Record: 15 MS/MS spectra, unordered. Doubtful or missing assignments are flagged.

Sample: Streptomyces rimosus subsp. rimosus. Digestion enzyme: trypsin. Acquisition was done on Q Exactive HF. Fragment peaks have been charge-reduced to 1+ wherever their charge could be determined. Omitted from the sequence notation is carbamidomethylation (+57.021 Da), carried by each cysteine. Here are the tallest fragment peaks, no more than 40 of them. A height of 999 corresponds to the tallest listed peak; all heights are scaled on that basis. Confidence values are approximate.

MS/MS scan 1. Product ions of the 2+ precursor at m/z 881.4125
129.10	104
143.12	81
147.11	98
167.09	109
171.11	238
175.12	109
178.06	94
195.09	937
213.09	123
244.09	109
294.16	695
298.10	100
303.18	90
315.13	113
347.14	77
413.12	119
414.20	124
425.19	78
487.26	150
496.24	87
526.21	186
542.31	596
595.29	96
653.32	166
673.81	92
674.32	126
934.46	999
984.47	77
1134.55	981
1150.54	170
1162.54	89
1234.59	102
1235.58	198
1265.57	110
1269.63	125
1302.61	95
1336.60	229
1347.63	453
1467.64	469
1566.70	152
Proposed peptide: AGM[Oxidation]AIGGDFSHQAVEAGK
Probability: 60%
Also possible: TAIENSPHM[Oxidation]EAFRDK - 5%
Peaks accounted for for the leading candidate: 129.10: y1-H2O, 147.11: y1, 347.14: b4, 1302.61: y13

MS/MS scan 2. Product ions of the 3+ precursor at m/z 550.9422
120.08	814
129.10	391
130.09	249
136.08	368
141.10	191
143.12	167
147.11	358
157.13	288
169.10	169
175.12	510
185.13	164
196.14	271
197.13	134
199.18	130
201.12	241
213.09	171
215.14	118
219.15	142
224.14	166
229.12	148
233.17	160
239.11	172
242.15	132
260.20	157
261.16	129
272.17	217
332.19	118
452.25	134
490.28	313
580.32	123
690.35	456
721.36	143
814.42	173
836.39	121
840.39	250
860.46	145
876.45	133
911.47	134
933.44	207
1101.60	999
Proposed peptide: FVEVQGTAEAEPFAR
Probability: 60%
Peaks accounted for: 120.08: imm F, 175.12: y1, 219.15: a2, 490.28: y4, 690.35: y6, 814.42: b8-H2O

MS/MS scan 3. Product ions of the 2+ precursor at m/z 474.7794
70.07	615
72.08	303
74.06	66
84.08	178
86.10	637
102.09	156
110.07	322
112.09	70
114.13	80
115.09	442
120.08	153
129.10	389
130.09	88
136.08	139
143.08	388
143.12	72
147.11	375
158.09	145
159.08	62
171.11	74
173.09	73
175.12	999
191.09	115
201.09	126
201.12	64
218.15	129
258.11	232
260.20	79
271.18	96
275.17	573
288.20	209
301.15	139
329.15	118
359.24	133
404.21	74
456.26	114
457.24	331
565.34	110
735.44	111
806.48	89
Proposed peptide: AAAGLAAYLK
Probability: 99%
Molecular formula: C44H73N11O12; Intensity explained: 35%
Peaks accounted for: 84.08: imm K-NH3, 86.10: imm L/I, 115.09: a2, 129.10: y1-H2O, 130.09: y1-NH3, 136.08: imm Y, 143.08: b2, 147.11: y1, 260.20: y2, 565.34: y5, 735.44: y7, 806.48: y8

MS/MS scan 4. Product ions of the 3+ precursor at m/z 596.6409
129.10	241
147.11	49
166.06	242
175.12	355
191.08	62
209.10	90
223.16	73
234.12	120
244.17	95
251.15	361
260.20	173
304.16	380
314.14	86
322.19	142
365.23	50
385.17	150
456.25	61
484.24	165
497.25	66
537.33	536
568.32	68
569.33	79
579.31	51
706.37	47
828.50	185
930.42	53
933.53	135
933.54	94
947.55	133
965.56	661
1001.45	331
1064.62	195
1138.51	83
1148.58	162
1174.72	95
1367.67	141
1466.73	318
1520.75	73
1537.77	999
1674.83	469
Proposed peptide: IHAVLGCGGDRDPHKR
Probability: 90%
Molecular formula: C74H122N28O22S; Intensity explained: 45%
Peaks accounted for: 175.12: y1, 209.10: HA internal, 223.16: a2, 251.15: b2, 322.19: b3, 537.33: y4, 1367.67: y12, 1466.73: y13, 1520.75: y14-NH3, 1537.77: y14, 1674.83: y15

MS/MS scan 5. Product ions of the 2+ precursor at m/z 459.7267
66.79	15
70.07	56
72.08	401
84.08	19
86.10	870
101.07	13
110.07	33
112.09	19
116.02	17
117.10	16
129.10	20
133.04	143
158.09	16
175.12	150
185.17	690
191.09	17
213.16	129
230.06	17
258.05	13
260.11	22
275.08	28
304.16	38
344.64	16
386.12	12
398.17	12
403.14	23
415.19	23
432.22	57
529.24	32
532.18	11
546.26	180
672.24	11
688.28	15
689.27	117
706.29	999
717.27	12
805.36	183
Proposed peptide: LVCNQER
Probability: 99%
Molecular formula: C36H63N13O13S; Intensity explained: 94%
Peaks accounted for: 72.08: imm V, 86.10: imm L/I, 101.07: imm Q, 112.09: imm R-NH3, 133.04: imm C(cam), 158.09: y1-NH3, 175.12: y1, 185.17: a2, 213.16: b2, 260.11: VC internal, 275.08: CN internal, 304.16: y2, 344.64: y5-H2O^2+, 403.14: CNQ internal, 415.19: y3-NH3, 432.22: y3, 529.24: y4-NH3, 532.18: CNQE internal, 546.26: y4, 688.28: y5-H2O, 689.27: y5-NH3, 706.29: y5, 805.36: y6

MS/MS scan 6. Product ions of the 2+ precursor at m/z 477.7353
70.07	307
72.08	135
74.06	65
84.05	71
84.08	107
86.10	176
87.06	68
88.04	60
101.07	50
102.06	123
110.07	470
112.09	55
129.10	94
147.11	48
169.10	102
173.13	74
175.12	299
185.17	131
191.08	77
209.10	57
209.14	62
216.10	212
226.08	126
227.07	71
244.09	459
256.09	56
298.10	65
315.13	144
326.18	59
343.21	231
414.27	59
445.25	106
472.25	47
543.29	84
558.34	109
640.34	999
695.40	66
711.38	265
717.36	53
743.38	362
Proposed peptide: NEAPAEPAR
Probability: 99%
Molecular formula: C39H63N13O15; Intensity explained: 61%
Peaks accounted for: 70.07: imm P, 84.05: imm E-H2O, 87.06: a1, 102.06: imm E, 112.09: imm R-NH3, 169.10: AP internal, 175.12: y1, 216.10: a2, 226.08: b2-H2O, 227.07: b2-NH3, 244.09: b2, 298.10: b3-NH3, 315.13: b3, 326.18: y3-NH3, 343.21: y3, 472.25: y4, 543.29: y5, 640.34: y6, 711.38: y7

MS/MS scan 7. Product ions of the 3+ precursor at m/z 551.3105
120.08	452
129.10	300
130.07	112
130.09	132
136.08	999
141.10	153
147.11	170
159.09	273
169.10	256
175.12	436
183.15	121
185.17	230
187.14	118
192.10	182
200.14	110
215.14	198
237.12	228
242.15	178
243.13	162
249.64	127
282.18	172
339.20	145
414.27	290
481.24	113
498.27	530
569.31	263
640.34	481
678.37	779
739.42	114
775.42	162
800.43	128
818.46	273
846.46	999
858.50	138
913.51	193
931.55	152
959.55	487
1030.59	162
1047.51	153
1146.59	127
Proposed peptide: LVGNFTPALVAAPPER
Probability: 90%
Molecular formula: C76H122N20O21; Intensity explained: 33%
Peaks accounted for: 120.08: imm F, 175.12: y1, 185.17: a2, 242.15: VAA internal, 249.64: y4^2+, 282.18: PAL internal, 339.20: VAAP internal, 481.24: y4-NH3, 498.27: y4, 569.31: y5, 640.34: y6, 739.42: y7, 800.43: b8, 913.51: b9

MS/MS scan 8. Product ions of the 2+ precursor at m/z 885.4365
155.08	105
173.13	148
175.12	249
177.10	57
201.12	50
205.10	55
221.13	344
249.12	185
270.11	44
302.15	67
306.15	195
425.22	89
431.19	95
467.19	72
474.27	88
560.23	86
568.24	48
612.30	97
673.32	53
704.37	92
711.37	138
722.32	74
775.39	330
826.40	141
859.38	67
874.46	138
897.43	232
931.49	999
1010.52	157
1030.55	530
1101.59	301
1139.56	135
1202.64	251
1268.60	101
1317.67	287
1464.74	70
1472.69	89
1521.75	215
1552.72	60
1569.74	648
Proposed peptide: TFGFDTAVGVATEAIDR
Probability: 99%
Molecular formula: C78H120N20O27; Intensity explained: 64%
Peaks accounted for: 175.12: y1, 177.10: FG-CO internal, 205.10: FG internal, 221.13: a2, 249.12: b2, 306.15: b3, 467.19: FGFD internal, 474.27: y4, 568.24: b5, 722.32: b7-H2O, 775.39: y7, 826.40: y16-NH3^2+, 874.46: y8, 931.49: y9, 1030.55: y10, 1101.59: y11, 1202.64: y12, 1317.67: y13, 1464.74: y14, 1521.75: y15

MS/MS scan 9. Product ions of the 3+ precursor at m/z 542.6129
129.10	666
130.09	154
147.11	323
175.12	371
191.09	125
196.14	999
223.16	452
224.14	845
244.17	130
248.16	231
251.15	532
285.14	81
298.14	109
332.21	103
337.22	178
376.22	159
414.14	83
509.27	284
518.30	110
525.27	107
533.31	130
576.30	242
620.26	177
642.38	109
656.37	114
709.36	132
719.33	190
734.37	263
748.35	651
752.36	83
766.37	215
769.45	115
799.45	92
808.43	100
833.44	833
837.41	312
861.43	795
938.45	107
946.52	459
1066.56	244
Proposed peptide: LAAGHTSVAVVEDNSR
Probability: 90%
Molecular formula: C67H112N22O25; Intensity explained: 13%
Peaks accounted for: 175.12: y1, 620.26: y5, 719.33: y6, 748.35: y15-NH3^2+, 808.43: b9

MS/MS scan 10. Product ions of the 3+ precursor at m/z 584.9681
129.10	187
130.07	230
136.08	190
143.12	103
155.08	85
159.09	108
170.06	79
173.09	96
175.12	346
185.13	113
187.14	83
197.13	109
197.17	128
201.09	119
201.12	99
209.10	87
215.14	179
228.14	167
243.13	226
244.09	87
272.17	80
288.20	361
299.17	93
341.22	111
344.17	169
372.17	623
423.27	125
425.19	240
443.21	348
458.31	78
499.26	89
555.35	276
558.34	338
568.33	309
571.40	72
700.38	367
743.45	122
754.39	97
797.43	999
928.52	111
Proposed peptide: AELNALQTDPPEWLR
Probability: 90%
Molecular formula: C78H121N21O25; Intensity explained: 33%
Peaks accounted for: 159.09: imm W, 173.09: a2, 175.12: y1, 201.09: b2, 288.20: y2, 299.17: LNA internal, 499.26: b5, 700.38: y5, 797.43: y6

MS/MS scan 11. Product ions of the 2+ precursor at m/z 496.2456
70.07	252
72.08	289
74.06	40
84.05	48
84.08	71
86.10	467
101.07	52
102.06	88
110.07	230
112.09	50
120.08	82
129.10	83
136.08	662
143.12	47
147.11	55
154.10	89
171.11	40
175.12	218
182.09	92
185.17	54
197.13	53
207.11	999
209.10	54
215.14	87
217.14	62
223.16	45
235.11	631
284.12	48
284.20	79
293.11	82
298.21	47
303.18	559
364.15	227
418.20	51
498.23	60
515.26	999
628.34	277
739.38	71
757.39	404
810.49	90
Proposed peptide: AYELPDAGR
Probability: 99%
Molecular formula: C43H66N12O15; Intensity explained: 78%
Peaks accounted for: 70.07: imm P, 84.05: imm E-H2O, 86.10: imm L/I, 102.06: imm E, 112.09: imm R-NH3, 136.08: imm Y, 175.12: y1, 207.11: a2, 235.11: b2, 284.12: PDA internal, 293.11: YE internal, 303.18: y3, 364.15: b3, 418.20: y4, 498.23: y5-NH3, 515.26: y5, 628.34: y6, 739.38: y7-H2O, 757.39: y7

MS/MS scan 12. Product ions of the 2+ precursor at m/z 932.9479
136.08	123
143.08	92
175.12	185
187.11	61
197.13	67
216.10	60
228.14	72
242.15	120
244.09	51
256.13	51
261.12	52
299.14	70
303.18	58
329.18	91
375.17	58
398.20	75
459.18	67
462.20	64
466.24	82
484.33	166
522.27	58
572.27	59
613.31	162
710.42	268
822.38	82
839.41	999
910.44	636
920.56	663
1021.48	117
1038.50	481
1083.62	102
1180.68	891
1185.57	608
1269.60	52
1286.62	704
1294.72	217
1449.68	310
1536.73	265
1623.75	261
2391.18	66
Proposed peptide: AAVSSYTFQAPEFYQR
Probability: 99%
Molecular formula: C86H121N21O26; Intensity explained: 64%
Peaks accounted for: 136.08: imm Y, 143.08: b2, 175.12: y1, 187.11: VS internal, 242.15: b3, 303.18: y2, 329.18: b4, 398.20: b5-H2O, 466.24: y3, 613.31: y4, 822.38: y6-NH3, 839.41: y6, 910.44: y7, 1021.48: y8-NH3, 1038.50: y8, 1185.57: y9, 1269.60: y10-NH3, 1286.62: y10, 1449.68: y11, 1536.73: y12, 1623.75: y13

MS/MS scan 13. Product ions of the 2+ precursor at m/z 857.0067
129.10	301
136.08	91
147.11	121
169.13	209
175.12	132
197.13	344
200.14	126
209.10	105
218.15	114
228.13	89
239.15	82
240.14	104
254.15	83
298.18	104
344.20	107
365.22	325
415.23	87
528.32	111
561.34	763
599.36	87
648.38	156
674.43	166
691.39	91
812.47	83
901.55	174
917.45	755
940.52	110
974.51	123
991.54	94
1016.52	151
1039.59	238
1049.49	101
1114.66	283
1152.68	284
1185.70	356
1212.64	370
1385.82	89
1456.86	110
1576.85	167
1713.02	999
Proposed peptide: KQATVAGGVGAVLPVFAK
Probability: 99%
Molecular formula: C79H133N21O21; Intensity explained: 70%
Peaks accounted for: 129.10: y1-H2O, 147.11: y1, 169.13: PV-CO internal, 197.13: PV internal, 200.14: y2-H2O, 218.15: y2, 228.13: VAG internal, 239.15: b2-H2O, 240.14: b2-NH3, 344.20: PVF internal, 365.22: y3, 415.23: PVFA internal, 528.32: b5, 561.34: y5, 599.36: b6, 674.43: y6, 812.47: b9, 901.55: y9, 940.52: b11, 1039.59: b12, 1114.66: y12, 1152.68: b13, 1185.70: y13, 1385.82: y15, 1456.86: y16, 1713.02: precursor

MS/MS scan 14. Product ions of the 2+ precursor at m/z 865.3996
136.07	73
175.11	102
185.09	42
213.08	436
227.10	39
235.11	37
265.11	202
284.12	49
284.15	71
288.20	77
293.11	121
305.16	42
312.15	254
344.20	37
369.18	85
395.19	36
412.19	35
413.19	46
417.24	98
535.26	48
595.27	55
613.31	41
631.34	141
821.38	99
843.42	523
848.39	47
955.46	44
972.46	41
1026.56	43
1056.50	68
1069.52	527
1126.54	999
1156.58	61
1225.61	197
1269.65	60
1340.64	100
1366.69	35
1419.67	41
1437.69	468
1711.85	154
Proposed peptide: YEPDVGPEPDVDELR
Probability: 99%
Molecular formula: C75H112N18O29; Intensity explained: 59%
Peaks accounted for: 369.18: PDVG internal, 417.24: y3, 535.26: y9^2+, 595.27: PDVGPE internal, 613.31: y11^2+, 631.34: y5, 843.42: y7, 972.46: y8, 1069.52: y9, 1126.54: y10, 1225.61: y11, 1340.64: y12, 1419.67: y13-H2O, 1437.69: y13

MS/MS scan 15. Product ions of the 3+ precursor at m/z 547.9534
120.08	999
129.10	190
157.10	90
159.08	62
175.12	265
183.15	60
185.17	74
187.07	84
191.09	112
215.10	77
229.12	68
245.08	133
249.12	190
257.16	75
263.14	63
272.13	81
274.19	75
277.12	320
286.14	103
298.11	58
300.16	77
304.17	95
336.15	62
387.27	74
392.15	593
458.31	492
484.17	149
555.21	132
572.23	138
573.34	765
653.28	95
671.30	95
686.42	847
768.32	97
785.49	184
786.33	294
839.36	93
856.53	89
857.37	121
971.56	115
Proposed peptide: AEQDVDQVRQRAAR
Probability: 55%
Peaks accounted for: 175.12: y1, 768.32: b7-H2O, 786.33: b7, 856.53: y7